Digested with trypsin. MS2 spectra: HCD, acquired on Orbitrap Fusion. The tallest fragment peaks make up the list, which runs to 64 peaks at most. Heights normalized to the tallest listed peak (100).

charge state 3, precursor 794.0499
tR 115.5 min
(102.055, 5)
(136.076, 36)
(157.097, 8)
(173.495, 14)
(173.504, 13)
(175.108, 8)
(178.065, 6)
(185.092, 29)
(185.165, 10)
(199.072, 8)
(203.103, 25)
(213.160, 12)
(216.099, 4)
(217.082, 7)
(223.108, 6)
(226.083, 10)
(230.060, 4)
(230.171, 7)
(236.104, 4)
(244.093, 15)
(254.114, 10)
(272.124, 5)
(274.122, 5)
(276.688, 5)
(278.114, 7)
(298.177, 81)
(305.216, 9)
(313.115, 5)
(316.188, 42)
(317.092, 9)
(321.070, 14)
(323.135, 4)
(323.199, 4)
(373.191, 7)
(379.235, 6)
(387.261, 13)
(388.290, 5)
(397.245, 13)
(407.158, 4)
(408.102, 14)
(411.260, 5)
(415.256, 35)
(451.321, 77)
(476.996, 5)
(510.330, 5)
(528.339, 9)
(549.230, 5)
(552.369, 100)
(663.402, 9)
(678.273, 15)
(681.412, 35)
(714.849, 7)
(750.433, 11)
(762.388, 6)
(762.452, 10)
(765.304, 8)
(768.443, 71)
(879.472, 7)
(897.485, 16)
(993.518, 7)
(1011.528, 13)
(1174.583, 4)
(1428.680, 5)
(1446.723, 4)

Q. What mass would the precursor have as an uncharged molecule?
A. 2379.128 Da, where the mass equals 3 times (m/z − 1.00728).

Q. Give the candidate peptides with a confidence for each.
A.
1. TTIVIC(+57.02)C(+57.02)SPSSYNESETK(+304.21) (very strong, 99%)

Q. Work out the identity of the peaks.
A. 102.06 (immonium E), 136.08 (immonium Y), 175.11 (a2+), 185.09 (b2-H2O+), 185.17 (IV-CO internal), 199.07 (ES-H2O internal), 203.10 (b2+), 213.16 (IV internal), 216.10 (NE-CO internal), 217.08 (ES internal), 226.08 (NE-H2O internal), 244.09 (NE internal), 254.11 (SPS-H2O internal), 272.12 (SPS internal), 274.12 (IC(+57.02) internal), 276.69 (y2++), 278.11 (YN internal), 298.18 (b3-H2O+), 305.22 (intact tag), 316.19 (b3+), 321.07 (C(+57.02)C(+57.02) internal), 373.19 (VIC(+57.02) internal), 387.26 (a4+), 397.25 (b4-H2O+), 407.16 (YNE internal), 408.10 (C(+57.02)C(+57.02)S internal), 415.26 (b4+), 451.32 (y1+), 510.33 (b5-H2O+), 528.34 (b5+), 549.23 (PSSYN internal), 552.37 (y2+), 663.40 (y3-H2O+), 678.27 (PSSYNE internal), 681.41 (y3+), 714.85 (y10-NH3++), 750.43 (y4-H2O+), 768.44 (y4+), 879.47 (y5-H2O+), 897.49 (y5+), 993.52 (y6-H2O+), 1011.53 (y6+), 1174.58 (y7+), 1428.68 (y10-NH3+)